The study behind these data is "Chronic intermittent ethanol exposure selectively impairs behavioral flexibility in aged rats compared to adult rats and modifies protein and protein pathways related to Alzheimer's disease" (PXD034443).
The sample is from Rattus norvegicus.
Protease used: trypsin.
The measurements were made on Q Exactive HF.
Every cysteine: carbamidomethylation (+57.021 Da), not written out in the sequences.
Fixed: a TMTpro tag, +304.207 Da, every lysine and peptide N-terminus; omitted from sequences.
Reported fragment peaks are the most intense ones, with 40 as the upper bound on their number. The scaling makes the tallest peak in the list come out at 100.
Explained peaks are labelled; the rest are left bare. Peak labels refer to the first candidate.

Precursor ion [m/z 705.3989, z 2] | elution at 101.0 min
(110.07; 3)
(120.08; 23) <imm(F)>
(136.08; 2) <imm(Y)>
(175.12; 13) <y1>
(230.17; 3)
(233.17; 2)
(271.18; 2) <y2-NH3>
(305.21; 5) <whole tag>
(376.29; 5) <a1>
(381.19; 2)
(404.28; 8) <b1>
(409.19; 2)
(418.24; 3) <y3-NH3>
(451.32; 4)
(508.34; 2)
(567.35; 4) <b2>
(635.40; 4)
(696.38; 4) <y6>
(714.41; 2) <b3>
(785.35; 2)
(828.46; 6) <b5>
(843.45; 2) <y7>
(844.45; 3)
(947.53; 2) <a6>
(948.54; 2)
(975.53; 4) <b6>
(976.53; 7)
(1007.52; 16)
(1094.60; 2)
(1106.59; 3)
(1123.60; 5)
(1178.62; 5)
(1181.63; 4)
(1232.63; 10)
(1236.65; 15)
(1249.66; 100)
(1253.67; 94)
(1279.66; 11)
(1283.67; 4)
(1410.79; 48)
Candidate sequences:
  VYFGGFFIR, almost certain, 99%
Calculated mass: 1408.7828 Da
Precursor mass error: +0.3 ppm
Bonds covered: 6 of 8
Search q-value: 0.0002
Protein: 4'-phosphopantetheine phosphatase (Pank4, Q923S8)
Residues: 319-327
Observed mass: 1408.783 Da